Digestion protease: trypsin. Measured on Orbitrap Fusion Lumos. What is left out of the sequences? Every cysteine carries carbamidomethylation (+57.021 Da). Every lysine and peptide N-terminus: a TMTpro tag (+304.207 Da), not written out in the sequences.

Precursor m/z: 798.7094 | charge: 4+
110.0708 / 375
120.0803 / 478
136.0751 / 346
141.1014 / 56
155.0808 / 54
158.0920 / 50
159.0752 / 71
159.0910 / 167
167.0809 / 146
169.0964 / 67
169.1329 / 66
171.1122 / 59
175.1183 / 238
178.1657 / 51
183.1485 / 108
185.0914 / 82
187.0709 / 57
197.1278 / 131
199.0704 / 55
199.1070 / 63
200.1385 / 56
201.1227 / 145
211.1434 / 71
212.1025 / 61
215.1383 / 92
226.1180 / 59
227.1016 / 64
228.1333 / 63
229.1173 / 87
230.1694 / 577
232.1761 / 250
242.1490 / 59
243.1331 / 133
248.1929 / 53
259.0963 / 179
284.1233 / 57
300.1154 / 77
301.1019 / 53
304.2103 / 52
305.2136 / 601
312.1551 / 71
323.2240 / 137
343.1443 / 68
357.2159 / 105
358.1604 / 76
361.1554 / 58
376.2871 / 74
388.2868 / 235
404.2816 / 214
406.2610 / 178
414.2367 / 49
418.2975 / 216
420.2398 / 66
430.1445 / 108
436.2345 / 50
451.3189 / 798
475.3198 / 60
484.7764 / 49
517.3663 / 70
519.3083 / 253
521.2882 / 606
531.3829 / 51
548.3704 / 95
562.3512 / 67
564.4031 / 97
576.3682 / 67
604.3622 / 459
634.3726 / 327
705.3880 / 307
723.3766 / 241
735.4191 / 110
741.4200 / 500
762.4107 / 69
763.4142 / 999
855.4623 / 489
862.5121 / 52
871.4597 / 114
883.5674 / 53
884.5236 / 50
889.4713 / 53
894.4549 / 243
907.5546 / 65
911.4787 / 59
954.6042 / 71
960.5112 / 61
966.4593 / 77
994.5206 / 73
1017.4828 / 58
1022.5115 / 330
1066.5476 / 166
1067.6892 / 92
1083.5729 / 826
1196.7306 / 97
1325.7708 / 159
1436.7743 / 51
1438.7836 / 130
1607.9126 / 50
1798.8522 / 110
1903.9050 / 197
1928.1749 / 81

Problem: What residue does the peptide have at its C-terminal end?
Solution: K, that is, lysine.

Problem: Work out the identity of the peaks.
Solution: y1 (451.32), y2 2+ (304.21), y4 (883.57), y5 (954.60), y6 (1067.69), y7 (1196.73), y8 (1325.77), y11 (1928.17), b1 (406.26), b2 (521.29), b3 (634.37), b4 (763.41), b5 (894.45), b6 (1022.51), a4 (735.42), a6 (994.52), DLE internal (358.16), imm. Y (136.08), intact tag (305.21)

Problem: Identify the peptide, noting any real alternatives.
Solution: TDLEMQIEGLKEELAYLRK
ID confidence: 99%
Lower-ranked matches: n/a

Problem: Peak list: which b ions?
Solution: b1, b2, b3, b4, b5 and b6.

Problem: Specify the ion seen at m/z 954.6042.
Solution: Identity of m/z 954.6042: y5 - the last 5 residues (AYLRK), charge 1+.